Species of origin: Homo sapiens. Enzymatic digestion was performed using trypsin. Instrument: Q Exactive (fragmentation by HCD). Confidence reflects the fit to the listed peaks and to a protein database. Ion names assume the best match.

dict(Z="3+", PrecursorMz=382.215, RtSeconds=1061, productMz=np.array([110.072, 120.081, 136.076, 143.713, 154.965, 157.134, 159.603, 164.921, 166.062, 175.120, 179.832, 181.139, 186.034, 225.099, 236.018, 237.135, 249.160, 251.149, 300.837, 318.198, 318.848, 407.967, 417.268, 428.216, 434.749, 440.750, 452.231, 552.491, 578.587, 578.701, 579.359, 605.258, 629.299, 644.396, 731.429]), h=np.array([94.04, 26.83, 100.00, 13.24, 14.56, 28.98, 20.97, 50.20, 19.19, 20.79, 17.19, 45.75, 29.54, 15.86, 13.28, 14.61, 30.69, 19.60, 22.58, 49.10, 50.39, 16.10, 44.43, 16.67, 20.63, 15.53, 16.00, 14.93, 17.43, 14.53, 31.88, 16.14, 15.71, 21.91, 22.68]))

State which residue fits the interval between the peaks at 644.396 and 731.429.
The separation is 87.033, consistent with serine (S) at residue mass 87.032.

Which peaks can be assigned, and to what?
181.139 -> y1 +R(+6); 318.198 -> y2 +H; 159.603 -> y2++; 417.268 -> y3 +V; 644.396 -> y6 +AGV; 731.429 -> y7 +S; 434.749 -> y8++ +H; 249.160 -> a2; 225.099 -> int. HS; 237.135 -> int. VH; 110.072 -> imm(H); 136.076 -> imm(Y)

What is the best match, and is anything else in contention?
YIHSAGVVHR(+6)
Assignment confidence: 99%

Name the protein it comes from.
Mitogen-activated protein kinase 13 (MAPK13, O15264), residues 140 to 149.